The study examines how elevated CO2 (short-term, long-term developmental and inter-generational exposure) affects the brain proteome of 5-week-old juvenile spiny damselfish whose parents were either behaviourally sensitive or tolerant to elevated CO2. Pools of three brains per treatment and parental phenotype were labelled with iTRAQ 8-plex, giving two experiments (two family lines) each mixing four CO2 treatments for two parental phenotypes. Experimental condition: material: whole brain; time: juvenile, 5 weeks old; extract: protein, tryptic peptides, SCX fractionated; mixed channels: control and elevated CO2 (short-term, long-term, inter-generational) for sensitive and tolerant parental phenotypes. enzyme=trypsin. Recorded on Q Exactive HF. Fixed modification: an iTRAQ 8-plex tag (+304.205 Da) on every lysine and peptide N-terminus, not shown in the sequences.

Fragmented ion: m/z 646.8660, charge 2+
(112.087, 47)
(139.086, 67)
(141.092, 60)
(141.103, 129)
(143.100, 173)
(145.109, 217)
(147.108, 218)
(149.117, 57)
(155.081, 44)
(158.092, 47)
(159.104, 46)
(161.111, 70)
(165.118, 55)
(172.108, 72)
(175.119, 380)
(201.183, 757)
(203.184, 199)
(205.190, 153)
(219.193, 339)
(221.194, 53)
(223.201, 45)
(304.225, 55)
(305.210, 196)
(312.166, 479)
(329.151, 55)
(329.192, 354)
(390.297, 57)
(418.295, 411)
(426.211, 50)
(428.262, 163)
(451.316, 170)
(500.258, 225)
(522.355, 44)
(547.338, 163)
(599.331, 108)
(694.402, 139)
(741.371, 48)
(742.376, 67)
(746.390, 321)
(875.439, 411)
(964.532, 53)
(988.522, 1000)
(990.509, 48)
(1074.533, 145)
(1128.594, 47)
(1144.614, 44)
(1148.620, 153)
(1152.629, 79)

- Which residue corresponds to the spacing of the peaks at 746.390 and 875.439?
  Peak-to-peak difference 129.049; matches glutamate (E), residue mass 129.043.

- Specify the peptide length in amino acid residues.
  A total of 9 residues.

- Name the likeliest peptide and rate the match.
  LEFVGNPGR
Confidence in the match: almost certain, 99%

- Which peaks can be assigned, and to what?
  immonium R-17 at 112.087, y1-17 at 158.092, y1 at 175.119, tag ion at 305.210, y3-17 at 312.166, y3 at 329.192, a1 at 390.297, b1 at 418.295, y4-17 at 426.211, y5 at 500.258, b2 at 547.338, y6 at 599.331, b3 at 694.402, y7 at 746.390, y8 at 875.439, b6 at 964.532

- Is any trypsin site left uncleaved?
  Zero missed sites.

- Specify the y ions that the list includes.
  y1, y3, y5, y6, y7 and y8.